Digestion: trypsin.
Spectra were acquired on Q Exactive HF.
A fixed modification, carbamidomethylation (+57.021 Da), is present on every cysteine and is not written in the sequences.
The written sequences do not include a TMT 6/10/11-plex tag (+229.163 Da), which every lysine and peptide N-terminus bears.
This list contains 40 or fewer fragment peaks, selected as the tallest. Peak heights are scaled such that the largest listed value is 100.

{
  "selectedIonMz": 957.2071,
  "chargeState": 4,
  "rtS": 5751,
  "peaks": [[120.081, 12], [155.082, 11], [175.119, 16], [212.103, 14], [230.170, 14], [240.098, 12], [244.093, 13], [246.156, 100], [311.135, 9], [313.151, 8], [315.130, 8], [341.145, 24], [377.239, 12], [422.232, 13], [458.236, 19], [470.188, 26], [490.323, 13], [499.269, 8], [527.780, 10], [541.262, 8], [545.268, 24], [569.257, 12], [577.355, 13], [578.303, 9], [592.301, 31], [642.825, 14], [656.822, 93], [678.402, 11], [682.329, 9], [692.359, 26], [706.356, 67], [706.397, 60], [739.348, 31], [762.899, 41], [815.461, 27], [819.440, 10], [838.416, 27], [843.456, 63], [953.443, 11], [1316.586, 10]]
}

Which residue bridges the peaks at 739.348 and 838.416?
The step is 99.068; valine (V) has residue mass 99.068 and matches it.

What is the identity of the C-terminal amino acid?
That is arginine (R).

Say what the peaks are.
[(175.12, "y_1 +R"), (246.16, "y_2 +A"), (458.24, "y_4 +PD"), (545.27, "y_5 +S"), (682.33, "y_6 +H"), (739.35, "y_7 +G"), (838.42, "y_8 +V"), (953.44, "y_9 +D"), (1316.59, "y_12 +SFE"), (377.24, "b_1 +F"), (490.32, "b_2 +L"), (577.36, "b_3 +S"), (706.40, "b_4 +E"), (843.46, "b_5 +H"), (422.23, "b_5^2"), (499.27, "b_7^2 +PG"), (527.78, "b_8^2 +G"), (592.30, "b_9^2 +E"), (656.82, "b_10^2 +E"), (706.36, "b_11^2 +V"), (762.90, "b_12^2 +L"), (819.44, "b_13^2 +L"), (678.40, "a_4"), (815.46, "a_5"), (155.08, "internal PG"), (212.10, "internal PGG"), (244.09, "internal GGE"), (315.13, "internal AGAD"), (341.15, "internal PGGE"), (470.19, "internal PGGEE"), (569.26, "internal PGGEEV"), (120.08, "immonium F"), (230.17, "tag ion")]

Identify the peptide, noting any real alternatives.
{"FLSEHPGGEEVLLEQAGADATESFEDVGHSPDAR": 0.99}

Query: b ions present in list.
b1, b2, b3, b4, b5, b7, b8, b9, b10, b11, b12 and b13.